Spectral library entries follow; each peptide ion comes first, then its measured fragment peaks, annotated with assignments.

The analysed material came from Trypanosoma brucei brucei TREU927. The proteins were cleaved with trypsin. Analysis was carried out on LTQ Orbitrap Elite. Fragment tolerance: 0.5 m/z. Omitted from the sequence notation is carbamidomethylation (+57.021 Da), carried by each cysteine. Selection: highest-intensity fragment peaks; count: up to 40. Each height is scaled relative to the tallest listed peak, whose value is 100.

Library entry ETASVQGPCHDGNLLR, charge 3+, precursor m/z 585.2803
353.11 8
371.21 6 b4-H2O
424.33 11
442.17 6
452.15 41
453.41 6
456.27 6
470.26 14 b5-H2O
471.50 4
484.80 10
498.32 7 y4-NH3
503.10 6
508.80 11 y14+++
520.27 17
527.71 6
541.33 20 y9++
553.57 10
554.38 5
558.18 4
562.52 32
563.50 9
567.37 15
568.50 5
569.92 100 y10++
570.90 7
572.79 4
573.51 42
575.50 26
576.42 13
625.12 52
625.75 24
633.94 88 y11++
673.03 4
683.32 19 y12++
683.98 7
687.66 4
698.58 4
726.94 16 y13++
762.60 20 y14++
771.67 4
Confidence: secure

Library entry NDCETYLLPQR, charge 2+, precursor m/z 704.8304
313.23 4
390.25 4 b3
400.22 100 y3
401.22 7 y3 M+1
513.29 49 y4
514.32 6 y4 M+1
519.24 3 b4
581.36 2
590.38 10 y9++
602.33 3 b5-H2O
603.28 2
620.36 5 b5
626.38 16 y5
627.42 2 y5 M+1
639.09 2
687.23 3
688.11 2
695.73 5
765.34 6 b6-H2O
766.28 2
782.25 3
783.36 6 b6
789.55 10 y6
851.90 4
868.31 2
878.43 7 b7-H2O
879.36 8 b7-NH3
880.33 4 b7-NH3 M+1
890.59 12 y7
895.50 3
896.38 25 b7
897.39 4 b7 M+1
964.79 2
974.23 3
991.46 16 b8-H2O
992.45 15
1009.41 40 b8
1010.44 11 b8 M+1
1019.59 3 y8
1179.71 4 y9
Confidence: secure